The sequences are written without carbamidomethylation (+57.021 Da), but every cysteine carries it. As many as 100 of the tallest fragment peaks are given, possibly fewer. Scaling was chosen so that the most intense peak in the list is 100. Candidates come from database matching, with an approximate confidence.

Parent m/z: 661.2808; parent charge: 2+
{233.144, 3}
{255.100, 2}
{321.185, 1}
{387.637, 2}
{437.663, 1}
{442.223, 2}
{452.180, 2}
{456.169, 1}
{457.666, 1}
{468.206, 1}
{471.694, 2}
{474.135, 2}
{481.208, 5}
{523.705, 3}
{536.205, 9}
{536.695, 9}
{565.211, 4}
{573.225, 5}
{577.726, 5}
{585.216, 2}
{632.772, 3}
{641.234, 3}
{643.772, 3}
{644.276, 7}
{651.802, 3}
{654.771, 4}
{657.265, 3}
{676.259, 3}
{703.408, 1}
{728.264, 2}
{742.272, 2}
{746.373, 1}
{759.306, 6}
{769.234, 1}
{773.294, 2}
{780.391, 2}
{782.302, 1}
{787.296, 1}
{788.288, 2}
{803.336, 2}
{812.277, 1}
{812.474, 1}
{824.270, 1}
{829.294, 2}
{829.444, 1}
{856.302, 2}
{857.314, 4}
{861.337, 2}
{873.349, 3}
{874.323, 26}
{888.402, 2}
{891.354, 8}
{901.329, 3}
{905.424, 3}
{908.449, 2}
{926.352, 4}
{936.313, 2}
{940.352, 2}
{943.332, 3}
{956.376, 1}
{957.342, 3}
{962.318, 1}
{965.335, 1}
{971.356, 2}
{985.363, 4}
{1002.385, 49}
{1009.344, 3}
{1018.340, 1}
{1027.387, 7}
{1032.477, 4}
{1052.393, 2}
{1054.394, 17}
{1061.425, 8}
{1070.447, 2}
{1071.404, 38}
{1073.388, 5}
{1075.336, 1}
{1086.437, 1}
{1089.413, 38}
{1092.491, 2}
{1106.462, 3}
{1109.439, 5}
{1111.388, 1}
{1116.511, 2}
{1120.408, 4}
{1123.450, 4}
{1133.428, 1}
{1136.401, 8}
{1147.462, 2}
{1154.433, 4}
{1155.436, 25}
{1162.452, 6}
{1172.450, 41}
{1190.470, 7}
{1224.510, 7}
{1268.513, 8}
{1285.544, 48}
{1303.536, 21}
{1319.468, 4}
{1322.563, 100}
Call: TNGAHYDDQSTL [near certain]
Modified residues: none
Elemental formula: C54H80N16O23
Calculated mass: 1320.5582 Da
Bond coverage: 8 of 11
Protein: MSP domain-containing protein (PDIGIT_LOCUS11296, A0A9W4ULH9)
Protein positions: 138-149
Neutral mass: 1320.547 Da
Residues whose order the peaks leave open: T1-N2, G3-H5
Labelled peaks:
mz,ion
233.144,y2
437.663,b8²⁺
481.208,b5
536.205,b10-H2O²⁺
536.695,b10-NH3²⁺
644.276,b6
742.272,b7-NH3
759.306,b7
856.302,b8-H2O
857.314,b8-NH3
874.323,b8
985.363,b9-NH3
1002.385,b9
1061.425,a10
1071.404,b10-H2O
1089.413,b10
1106.462,y10
1172.450,b11-H2O
1190.470,b11

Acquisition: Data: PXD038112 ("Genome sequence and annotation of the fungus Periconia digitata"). Species of origin: Periconia digitata. Recorded for this sample: strain: Y3 (CNCM I-4278); material: mycelium. Digest: trypsin. Run on timsTOF Pro.